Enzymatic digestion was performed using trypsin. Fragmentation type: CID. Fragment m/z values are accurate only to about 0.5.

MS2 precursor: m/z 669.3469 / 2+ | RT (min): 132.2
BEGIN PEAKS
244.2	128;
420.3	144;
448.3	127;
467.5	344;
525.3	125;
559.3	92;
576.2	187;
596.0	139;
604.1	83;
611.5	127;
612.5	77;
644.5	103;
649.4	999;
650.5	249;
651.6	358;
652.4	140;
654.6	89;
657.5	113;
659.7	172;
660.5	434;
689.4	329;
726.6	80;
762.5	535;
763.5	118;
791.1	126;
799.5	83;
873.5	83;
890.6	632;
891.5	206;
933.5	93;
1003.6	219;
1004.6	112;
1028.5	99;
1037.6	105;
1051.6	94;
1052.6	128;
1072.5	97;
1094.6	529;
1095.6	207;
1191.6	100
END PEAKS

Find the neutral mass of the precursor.
In daltons, 1336.679, from (m/z − 1.00728) × 2.

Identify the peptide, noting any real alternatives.
- GWGFQLPELYK	99%

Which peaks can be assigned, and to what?
244.2	b2
420.3	a4
448.3	b4
559.3	b5-NH3
576.2	b5
649.4	y5
650.5	y5+i
660.5	p-H2O(2+)
689.4	b6
762.5	y6
763.5	y6+i
873.5	y7-NH3
890.6	y7
891.5	y7+i
1028.5	b9
1037.6	y8
1094.6	y9
1095.6	y9+i
1191.6	b10

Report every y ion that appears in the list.
y5, y6, y7, y8 and y9.